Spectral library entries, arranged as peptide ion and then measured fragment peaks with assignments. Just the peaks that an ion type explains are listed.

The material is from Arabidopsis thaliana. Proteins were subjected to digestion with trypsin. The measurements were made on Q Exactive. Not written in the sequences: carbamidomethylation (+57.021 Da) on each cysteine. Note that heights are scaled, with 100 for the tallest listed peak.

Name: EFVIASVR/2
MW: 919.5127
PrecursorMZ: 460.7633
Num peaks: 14
72.081 71 imm. V
84.045 10 imm. E-H2O
86.097 100 imm. L/I
102.055 5 a1
120.081 37 imm. F
158.093 5 y1-NH3
175.119 33 y1
249.123 46 a2
259.107 7 b2-H2O
277.118 15 b2
361.217 10 y3
432.256 46 y4
545.339 46 y5
644.409 23 y6
P(correct): 0.99

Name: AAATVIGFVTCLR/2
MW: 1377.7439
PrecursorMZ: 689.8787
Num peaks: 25
115.087 16 a2
120.081 26 imm. F
143.081 41 b2
155.082 10 AT-H2O internal
158.092 2 y1-NH3
171.113 4 IG internal
173.092 9 AT internal
173.129 10 TV-CO internal
175.119 30 y1
183.112 3 TV-H2O internal
201.122 11 TV internal
214.118 18 b3
297.156 57 b4-H2O
315.167 17 b4
343.196 4 AATV internal
396.224 23 b5-H2O
414.234 5 b5
431.208 6 y3-NH3
532.256 3 y4-NH3
549.278 11 y4
648.349 15 y5
795.418 18 y6
852.438 100 y7
965.522 79 y8
1064.589 20 y9
P(correct): 0.99

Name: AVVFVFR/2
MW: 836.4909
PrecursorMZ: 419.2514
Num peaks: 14
72.082 100 imm. V
112.087 3 imm. R-NH3
120.081 82 imm. F
143.118 63 a2
158.092 7 y1-NH3
171.113 28 b2
175.119 31 y1
219.149 14 VF-CO internal
247.144 13 VF internal
305.161 11 y2-NH3
322.186 5 y2
421.256 15 y3
568.324 23 y4
667.393 22 y5
P(correct): 0.99